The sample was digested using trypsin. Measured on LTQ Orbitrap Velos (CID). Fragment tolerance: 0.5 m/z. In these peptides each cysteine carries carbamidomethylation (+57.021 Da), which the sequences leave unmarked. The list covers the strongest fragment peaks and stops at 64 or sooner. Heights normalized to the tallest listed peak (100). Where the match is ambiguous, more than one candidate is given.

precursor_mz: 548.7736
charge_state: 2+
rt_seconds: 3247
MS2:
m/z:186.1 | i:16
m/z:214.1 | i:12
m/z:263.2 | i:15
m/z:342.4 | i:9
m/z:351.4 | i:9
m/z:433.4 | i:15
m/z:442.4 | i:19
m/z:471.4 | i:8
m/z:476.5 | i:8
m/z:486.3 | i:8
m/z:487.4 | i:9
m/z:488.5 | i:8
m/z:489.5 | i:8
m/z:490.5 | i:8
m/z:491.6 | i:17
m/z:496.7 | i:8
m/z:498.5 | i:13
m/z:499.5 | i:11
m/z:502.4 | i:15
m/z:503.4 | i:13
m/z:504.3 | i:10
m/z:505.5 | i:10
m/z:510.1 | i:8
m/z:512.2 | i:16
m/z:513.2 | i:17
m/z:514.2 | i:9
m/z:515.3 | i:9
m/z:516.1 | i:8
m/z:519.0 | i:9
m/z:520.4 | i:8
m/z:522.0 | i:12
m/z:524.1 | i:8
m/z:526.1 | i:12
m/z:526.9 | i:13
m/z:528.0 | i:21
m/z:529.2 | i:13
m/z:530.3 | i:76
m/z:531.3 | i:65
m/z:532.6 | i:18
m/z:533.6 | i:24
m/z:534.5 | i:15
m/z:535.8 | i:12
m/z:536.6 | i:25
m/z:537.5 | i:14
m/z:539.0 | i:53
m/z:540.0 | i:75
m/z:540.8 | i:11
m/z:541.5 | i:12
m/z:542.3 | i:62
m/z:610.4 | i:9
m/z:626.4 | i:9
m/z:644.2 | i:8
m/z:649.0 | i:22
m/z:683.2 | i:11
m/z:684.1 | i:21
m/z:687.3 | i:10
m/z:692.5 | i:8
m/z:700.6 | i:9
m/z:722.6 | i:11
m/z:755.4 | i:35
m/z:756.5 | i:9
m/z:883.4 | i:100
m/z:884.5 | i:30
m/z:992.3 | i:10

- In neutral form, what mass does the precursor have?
  The m/z less the proton mass (1.00728), all multiplied by 2, is 1095.533 Da.

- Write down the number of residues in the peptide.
  It contains 9 residues.

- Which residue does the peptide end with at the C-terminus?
  That is lysine (K).

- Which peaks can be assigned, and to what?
  a2: 186.1
b2: 214.1
y3: 351.4
y7++: 442.4
b4: 471.4
precursor-H2O++: 540.0
y5: 626.4
y6: 755.4
y6 M+1: 756.5
y7: 883.4
y7 M+1: 884.5

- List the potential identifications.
  NVQEQFGFK
Reliability: 99%

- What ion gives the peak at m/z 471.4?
  The peak at m/z 471.4 is b4: the first 4 residues (NVQE), charge 1+.

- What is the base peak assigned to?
  It is y7 at m/z 883.4: the last 7 residues (QEQFGFK), charge 1+.

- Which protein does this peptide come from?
  Lipoprotein, putative (BB_0628, O51573), residues 204 to 212.